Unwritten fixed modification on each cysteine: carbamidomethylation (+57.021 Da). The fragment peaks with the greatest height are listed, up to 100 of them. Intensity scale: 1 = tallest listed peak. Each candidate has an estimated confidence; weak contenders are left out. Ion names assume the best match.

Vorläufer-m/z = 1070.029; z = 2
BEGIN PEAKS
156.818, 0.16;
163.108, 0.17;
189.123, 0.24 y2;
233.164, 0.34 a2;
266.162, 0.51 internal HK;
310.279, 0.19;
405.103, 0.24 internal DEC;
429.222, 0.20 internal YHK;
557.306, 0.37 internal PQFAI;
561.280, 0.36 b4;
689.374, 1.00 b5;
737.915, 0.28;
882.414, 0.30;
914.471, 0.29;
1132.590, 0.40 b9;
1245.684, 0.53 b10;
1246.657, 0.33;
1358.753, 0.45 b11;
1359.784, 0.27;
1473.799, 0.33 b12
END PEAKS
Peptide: LFYHKPQFAILDECTSAV (highly likely)
Source protein: ATP-binding cassette sub-family D member 3 (ABCD3, P28288) | Neutral mass: 2138.043 Da | Stretches of unproven order: L1-H4, P6-A9, E13-S16, A17-V18

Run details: Sample from Homo sapiens. Recorded for this sample: material: retinal pigment epithelium, organelle-enriched fraction; clinical group: no AMD (Minnesota Grading System stage 1). Digestion of the proteins employed trypsin. Instrument for these spectra: Orbitrap Fusion Lumos.